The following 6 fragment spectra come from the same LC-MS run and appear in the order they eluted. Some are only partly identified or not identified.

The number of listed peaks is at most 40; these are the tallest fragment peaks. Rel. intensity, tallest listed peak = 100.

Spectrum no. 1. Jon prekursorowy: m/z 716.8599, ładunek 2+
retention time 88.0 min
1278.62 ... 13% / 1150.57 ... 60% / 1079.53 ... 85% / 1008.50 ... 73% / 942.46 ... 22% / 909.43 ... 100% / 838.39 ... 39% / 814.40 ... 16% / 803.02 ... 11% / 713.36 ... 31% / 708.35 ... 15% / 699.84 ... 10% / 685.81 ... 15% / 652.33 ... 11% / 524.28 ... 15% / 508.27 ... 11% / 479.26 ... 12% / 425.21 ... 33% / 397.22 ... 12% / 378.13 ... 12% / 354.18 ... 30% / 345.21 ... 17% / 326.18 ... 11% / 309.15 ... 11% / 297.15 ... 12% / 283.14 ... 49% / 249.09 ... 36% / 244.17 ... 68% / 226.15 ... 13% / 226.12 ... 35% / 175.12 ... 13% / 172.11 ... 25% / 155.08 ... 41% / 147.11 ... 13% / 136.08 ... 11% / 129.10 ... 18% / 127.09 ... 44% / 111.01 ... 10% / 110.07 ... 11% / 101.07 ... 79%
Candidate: GPQAAVASQN[Deamidated]YTPK
Assignment confidence: 65%
Runners-up: GPQAAVASQ[Deamidated]NYTPK (prob. 35%)
These differ only in where the modification sits.
Organism: Homo sapiens
Measured neutral mass: 1431.705 Da
Labelled peaks, taking the likeliest candidate:
Q immonium: 101.07
a2: 127.09
y1-H2O: 129.10
Y immonium: 136.08
y1: 147.11
b2: 155.08
int(PQ): 226.12
y2-H2O: 226.15
y2: 244.17
b3: 283.14
int(PQA): 297.15
a4: 326.18
y3: 345.21
b4: 354.18
a5: 397.22
b5: 425.21
y4: 508.27
b6: 524.28
precursor-NH3++: 708.35
y7: 838.39
y8: 909.43
y9: 1008.50
y10: 1079.53
y11: 1150.57
y12: 1278.62

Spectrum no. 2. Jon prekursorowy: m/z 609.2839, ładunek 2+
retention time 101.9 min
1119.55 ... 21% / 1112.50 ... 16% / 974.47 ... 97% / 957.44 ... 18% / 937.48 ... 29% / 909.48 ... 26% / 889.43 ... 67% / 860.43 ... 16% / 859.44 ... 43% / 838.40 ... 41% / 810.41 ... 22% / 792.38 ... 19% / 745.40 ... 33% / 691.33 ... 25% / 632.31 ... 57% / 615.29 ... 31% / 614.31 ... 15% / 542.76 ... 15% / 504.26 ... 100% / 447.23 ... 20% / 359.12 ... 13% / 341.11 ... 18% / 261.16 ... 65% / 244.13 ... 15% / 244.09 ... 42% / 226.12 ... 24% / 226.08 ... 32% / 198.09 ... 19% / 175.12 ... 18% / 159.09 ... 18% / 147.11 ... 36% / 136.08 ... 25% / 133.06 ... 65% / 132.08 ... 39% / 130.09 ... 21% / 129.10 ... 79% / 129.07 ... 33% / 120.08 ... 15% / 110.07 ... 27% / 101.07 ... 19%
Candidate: N[Deamidated]QDNLQGWNK
Assignment confidence: 80%
Runners-up: NQ[Deamidated]DNLQGWNK (prob. 15%)
These differ only in where the modification sits.
Organism: Homo sapiens
Measured neutral mass: 1216.553 Da
Labelled peaks, taking the likeliest candidate:
Q immonium: 101.07
y1-H2O: 129.10
y1-NH3: 130.09
y1: 147.11
W immonium: 159.09
b2-H2O: 226.08
b2: 244.09
y2-NH3: 244.13
y2: 261.16
b3-H2O: 341.11
b3: 359.12
y3: 447.23
y4: 504.26
y9-H2O++: 542.76
y5-NH3: 615.29
y5: 632.31
y6: 745.40
y7: 859.44
y8-NH3: 957.44
y8: 974.47

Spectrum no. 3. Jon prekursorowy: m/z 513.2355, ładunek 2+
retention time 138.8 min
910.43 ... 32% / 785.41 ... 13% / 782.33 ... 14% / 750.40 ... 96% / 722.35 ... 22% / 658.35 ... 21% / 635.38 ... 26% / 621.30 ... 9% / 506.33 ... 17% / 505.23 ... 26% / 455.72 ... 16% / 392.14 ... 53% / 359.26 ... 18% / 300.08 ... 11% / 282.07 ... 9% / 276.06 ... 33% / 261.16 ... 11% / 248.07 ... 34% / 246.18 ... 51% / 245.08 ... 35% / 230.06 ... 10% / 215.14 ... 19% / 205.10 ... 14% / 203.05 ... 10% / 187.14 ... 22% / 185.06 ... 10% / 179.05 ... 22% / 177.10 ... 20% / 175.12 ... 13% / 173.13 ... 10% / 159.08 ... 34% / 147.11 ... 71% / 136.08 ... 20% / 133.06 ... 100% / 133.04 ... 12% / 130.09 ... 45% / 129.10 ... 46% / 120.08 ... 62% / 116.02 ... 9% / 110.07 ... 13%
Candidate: N[Deamidated]C[Carbamidomethyl]DEFLVK
Assignment confidence: 99%
Mass error: +2.8 ppm
Organism: Homo sapiens
Measured neutral mass: 1024.456 Da
Labelled peaks:
F immonium: 120.08
y1-H2O: 129.10
y1-NH3: 130.09
C(cam) immonium: 133.04
y1: 147.11
int(DE): 245.08
y2: 246.18
a2: 248.07
int(FL): 261.16
b2: 276.06
y3: 359.26
int(DEF): 392.14
y7++: 455.72
int(DEFL): 505.23
y4: 506.33
y5: 635.38
y6: 750.40
y7: 910.43

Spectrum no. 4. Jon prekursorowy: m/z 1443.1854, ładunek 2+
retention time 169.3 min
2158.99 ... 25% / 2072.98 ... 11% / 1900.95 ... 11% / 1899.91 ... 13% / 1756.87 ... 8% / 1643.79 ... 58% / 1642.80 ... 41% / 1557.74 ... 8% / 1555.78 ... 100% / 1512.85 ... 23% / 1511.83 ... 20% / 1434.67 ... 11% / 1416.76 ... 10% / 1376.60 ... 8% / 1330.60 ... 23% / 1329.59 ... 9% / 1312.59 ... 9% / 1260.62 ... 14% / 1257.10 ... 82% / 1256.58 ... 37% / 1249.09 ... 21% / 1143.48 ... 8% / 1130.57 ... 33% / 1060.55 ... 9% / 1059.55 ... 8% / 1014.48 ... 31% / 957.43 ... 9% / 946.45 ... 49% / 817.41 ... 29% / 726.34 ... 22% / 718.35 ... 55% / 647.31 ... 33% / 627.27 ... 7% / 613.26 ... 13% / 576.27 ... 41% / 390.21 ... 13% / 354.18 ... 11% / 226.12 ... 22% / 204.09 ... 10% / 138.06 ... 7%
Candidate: VSGEPQQSGDGSLSPQAEAIEVAAGESAGR as its M+1 isotope
Assignment confidence: 90%
Organism: Homo sapiens
Measured neutral mass: 2884.356 Da (M+1 peak)
Labelled peaks:
b3-H2O: 226.12
int(PQQ): 354.18
y4: 390.21
y6: 576.27
int(PQQSGD): 613.26
y7: 647.31
y8: 718.35
b7: 726.34
y9: 817.41
y10: 946.45
y11: 1059.55
y11 iso1: 1060.55
y12: 1130.57
y26++: 1256.58
b14-NH3: 1312.59
b14: 1329.59
b14 iso1: 1330.60
y16: 1555.78
y17: 1642.80
y17 iso1: 1643.79
y20: 1899.91
y23: 2158.99

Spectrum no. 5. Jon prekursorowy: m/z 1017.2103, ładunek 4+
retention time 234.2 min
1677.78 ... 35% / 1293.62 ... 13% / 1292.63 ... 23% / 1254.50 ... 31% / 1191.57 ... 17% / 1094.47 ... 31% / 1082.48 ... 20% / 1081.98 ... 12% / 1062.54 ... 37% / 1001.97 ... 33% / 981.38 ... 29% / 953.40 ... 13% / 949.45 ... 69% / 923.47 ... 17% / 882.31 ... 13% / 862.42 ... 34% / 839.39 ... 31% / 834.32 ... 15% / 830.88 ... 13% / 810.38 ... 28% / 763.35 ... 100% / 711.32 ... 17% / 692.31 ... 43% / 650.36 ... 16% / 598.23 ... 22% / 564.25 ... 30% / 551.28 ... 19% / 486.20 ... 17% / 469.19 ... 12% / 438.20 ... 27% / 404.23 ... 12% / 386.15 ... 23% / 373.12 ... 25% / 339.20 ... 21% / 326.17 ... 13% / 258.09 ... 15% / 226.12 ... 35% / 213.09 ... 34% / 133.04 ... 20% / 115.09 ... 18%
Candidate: FIDDM[Oxidation]EDVLC[Carbamidomethyl]PDPQIVC[Carbamidomethyl]PDLPC[Carbamidomethyl]QTELSVAQC[Carbamidomethyl]TQR
Assignment confidence: 90%
Mass error: +4.6 ppm
Organism: Homo sapiens
Measured neutral mass: 4064.812 Da
Labelled peaks:
C(cam) immonium: 133.04
int(PD): 213.09
int(PQ): 226.12
int(C[Carbamidomethyl]P): 258.09
int(PDL): 326.17
int(PQI): 339.20
int(C[Carbamidomethyl]PD): 373.12
int(PC[Carbamidomethyl]Q): 386.15
y3: 404.23
int(PDPQ): 438.20
int(PDPQI): 551.28
y4: 564.25
y5: 692.31
int(PDLPC[Carbamidomethyl]Q): 711.32
y6: 763.35
y14-NH3++: 830.88
y14++: 839.39
y7: 862.42
b7: 882.31
y8: 949.45
b8: 981.38
y17++: 1001.97
y9: 1062.54
y18++: 1081.98
y18++ iso1: 1082.48
b9: 1094.47
y10: 1191.57
b10: 1254.50
y11: 1292.63
y14: 1677.78

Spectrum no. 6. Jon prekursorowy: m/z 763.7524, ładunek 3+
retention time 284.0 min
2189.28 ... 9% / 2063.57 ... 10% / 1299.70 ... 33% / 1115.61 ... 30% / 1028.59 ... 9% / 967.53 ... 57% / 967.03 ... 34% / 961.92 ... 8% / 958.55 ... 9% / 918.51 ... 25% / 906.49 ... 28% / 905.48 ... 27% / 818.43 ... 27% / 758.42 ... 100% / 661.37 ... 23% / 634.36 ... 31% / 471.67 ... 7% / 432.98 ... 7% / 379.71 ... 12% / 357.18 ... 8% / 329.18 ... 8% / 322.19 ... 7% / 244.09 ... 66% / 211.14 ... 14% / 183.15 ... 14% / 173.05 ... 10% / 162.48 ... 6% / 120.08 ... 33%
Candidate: GDALPPPTLQPSPLFPPLEFR
Assignment confidence: 99%
Mass error: +6.5 ppm
Organism: Homo sapiens
Measured neutral mass: 2288.235 Da
Labelled peaks:
F immonium: 120.08
b2: 173.05
int(LP-CO): 183.15
int(LP): 211.14
b3: 244.09
y2: 322.19
a4: 329.18
b4: 357.18
y6++: 379.71
y5: 661.37
y6: 758.42
y7: 905.48
y7 iso1: 906.49
y16++: 918.51
y17++: 967.03
y17++ iso1: 967.53
y9: 1115.61
y11: 1299.70

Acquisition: This sample is of Homo sapiens origin. Sample conditions: fraction: 07. The proteins were cleaved with trypsin. Fragment ions were generated by HCD.